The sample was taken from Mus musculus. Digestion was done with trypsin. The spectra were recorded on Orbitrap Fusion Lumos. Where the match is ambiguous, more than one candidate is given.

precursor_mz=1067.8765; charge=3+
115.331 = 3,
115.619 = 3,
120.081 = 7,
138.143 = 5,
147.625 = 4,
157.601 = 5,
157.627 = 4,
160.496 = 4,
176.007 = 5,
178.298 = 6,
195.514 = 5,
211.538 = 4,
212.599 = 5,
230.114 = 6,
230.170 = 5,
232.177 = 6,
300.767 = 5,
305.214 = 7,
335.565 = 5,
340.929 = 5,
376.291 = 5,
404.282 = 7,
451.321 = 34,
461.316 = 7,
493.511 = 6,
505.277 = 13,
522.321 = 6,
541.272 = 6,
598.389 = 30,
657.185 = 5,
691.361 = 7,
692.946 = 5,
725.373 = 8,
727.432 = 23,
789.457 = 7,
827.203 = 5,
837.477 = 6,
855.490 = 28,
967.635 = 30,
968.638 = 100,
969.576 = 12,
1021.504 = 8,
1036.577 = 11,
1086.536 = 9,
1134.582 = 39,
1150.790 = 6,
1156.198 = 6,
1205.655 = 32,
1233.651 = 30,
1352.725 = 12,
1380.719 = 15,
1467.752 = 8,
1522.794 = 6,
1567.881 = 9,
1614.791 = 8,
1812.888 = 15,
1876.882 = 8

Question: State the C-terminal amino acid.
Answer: K, that is, lysine.

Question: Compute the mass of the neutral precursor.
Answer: 3200.608 Da [(m/z − 1.00728) × 3].

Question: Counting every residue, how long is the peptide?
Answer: 23 residues.

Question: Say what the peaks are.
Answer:
m/z 120.081: F immonium
m/z 305.214: cleaved tag
m/z 451.321: y1
m/z 461.316: b1
m/z 598.389: y2
m/z 725.373: b12-H2O^2
m/z 727.432: y3
m/z 789.457: b5
m/z 837.477: y4-H2O
m/z 855.490: y4
m/z 1134.582: b9
m/z 1205.655: a10
m/z 1233.651: b10
m/z 1352.725: a11
m/z 1380.719: b11
m/z 1467.752: b12
m/z 1614.791: b13
m/z 1812.888: b15-CH4SO
m/z 1876.882: b15

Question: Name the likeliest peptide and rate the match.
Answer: (+304.21)-RAGAEGSSNVFSM(+15.99)FDQTQIQEFK(+304.21) [confident]

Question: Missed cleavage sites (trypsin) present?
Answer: No cut occurred after R1, so the count is 1.

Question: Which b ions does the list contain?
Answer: b1, b5, b9, b10, b11, b12, b13 and b15.

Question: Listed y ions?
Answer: y1, y2, y3 and y4.

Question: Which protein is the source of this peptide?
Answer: Myosin regulatory light chain 11 (Myl11, P97457), residues 9 to 31.